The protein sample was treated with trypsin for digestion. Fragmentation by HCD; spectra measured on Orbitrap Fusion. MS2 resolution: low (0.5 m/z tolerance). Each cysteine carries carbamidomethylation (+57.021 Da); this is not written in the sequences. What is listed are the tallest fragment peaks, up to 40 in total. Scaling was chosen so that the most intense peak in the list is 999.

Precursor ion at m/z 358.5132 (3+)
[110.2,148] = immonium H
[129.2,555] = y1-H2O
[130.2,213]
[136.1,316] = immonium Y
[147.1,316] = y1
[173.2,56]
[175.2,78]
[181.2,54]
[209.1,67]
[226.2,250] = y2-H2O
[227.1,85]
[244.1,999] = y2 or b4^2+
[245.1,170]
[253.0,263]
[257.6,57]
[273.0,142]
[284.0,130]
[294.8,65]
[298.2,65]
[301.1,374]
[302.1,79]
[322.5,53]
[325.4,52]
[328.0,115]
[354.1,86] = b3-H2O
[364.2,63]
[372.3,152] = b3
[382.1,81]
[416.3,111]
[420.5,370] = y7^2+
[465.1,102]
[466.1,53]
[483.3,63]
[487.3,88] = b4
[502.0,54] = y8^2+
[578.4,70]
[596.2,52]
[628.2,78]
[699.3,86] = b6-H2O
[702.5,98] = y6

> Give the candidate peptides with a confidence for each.
1. AYHDETLPK (confident, 99%)

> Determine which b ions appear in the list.
b3 and b4.

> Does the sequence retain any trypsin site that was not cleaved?
It has none.